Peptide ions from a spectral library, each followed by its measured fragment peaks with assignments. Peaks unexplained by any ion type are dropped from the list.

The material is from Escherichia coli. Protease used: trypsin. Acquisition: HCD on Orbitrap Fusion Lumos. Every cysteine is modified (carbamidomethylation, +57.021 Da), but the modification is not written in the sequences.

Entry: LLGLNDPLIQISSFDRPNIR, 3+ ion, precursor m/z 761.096
175.1196 7 y1
199.1811 33 a2
227.1762 21 b2
284.1979 18 b3
369.2874 6 a4
397.2819 4 b4
655.4021 6 y5
666.8571 7 y11 2+
723.4016 8 b7
828.4686 76 y14 2+
885.9814 21 y15 2+
943.0039 47 y16 2+
999.5479 8 y17 2+
1028.0569 71 y18 2+
1028.5582 100 y18 2+ 13C
1084.5953 5 y19 2+
1085.0974 10 y19 2+ 13C
Match confidence: 99%

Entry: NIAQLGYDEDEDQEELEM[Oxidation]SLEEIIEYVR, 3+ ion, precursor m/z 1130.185
175.1195 62 y1
200.1400 24 a2
228.1351 36 b2
243.1348 9 internal EL
259.0934 10 internal EE
274.1884 37 y2
299.1725 24 b3
372.1782 7 internal EEL
427.2315 30 b4
437.2524 60 y3
477.2031 7 internal LEM[Oxidation]S
523.2894 8 b5-NH3
540.3162 34 b5
566.2954 100 y4
597.3375 8 b6
679.3799 79 y5
699.3556 8 y11 2+
743.3752 6 b7-NH3
760.4017 22 b7
792.4643 38 y6
875.4295 6 b8
921.5073 54 y7
1004.4723 12 b9
1032.5386 11 y8-H2O
1050.5502 83 y8
1119.4995 8 b10
1124.5160 10 precursor-NH3 3+
1163.6344 30 y9
1232.6554 6 y10-H2O
1248.5425 15 b11
1250.6669 48 y10
1333.7046 10 y11-CH4SO
1363.5703 11 b12
1397.7020 27 y11
1462.7477 8 y12-CH4SO
1491.6277 11 b13
1508.7361 7 y12-H2O
1526.7456 25 y12
1620.6700 13 b14
1639.8298 8 y13
1749.7136 15 b15
1750.7161 19 b15 13C
1862.7977 14 b16
1991.8422 9 b17
Match confidence: 99%

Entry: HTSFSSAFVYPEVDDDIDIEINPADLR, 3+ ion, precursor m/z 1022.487
175.1194 5 y1
227.1033 8 internal PE
288.2040 21 y2
326.1723 6 internal PEV
403.2314 4 y3
441.1999 7 internal PEVD
482.7319 5 b9 2+
556.2272 5 internal PEVDD
571.3222 39 y5
671.2550 17 internal PEVDDD
685.3657 52 y6
700.3073 4 b7-H2O
718.3186 13 b7
798.4503 35 y7
837.3926 3 a8
865.3878 27 b8
927.4933 58 y8
936.4616 4 a9
946.4453 6 b9-H2O
955.9296 6 b17 2+
964.4566 86 b9
969.9724 39 y17 2+
1040.5782 21 y9
1051.5045 30 y18 2+
1069.9856 12 b19 2+
1099.5256 5 a10
1109.5090 7 b10-H2O
1127.5203 100 b10
1134.5070 10 b20 2+
1155.6052 50 y10
1191.0487 7 b21 2+
1248.0718 4 b22 2+
1268.6902 8 y11
1353.6168 7 b12
1383.7191 5 y12
1452.6853 7 b13
1498.7446 5 y13
1613.7722 12 y14
1712.8441 4 y15
1797.7682 4 b16
1938.9380 11 y17
Match confidence: 99%

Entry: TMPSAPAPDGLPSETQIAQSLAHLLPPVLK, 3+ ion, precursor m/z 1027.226
157.0977 3 internal PS-CO
167.0821 3 internal PS-H2O
185.0927 2 internal PS
205.1012 6 a2
233.0963 6 b2
238.1194 16 internal PSA-H2O
256.1301 9 internal PSA
383.1939 3 internal PDGL
424.2208 7 internal PSAPA
470.2090 13 b5-H2O
488.2195 16 b5
551.2848 5 internal PAPDGL
553.3730 30 y5
656.3097 3 b7
666.4573 4 y6
916.6016 3 y8
949.8619 100 y28 3+
987.6380 3 y9
1021.5895 17 y19 2+
1038.4968 3 b11
1106.6421 7 y21 2+
1187.7556 3 y11
1212.6818 30 y23 2+
1248.2007 4 y24 2+
1264.1508 3 b25 2+
1288.2231 3 y25-NH3 2+
1296.7271 68 y25 2+
1315.8127 2 y12
1375.7629 3 y27 2+
1386.8495 4 y13
1424.2893 8 y28 2+
1489.8036 4 y29 2+
Match confidence: 99%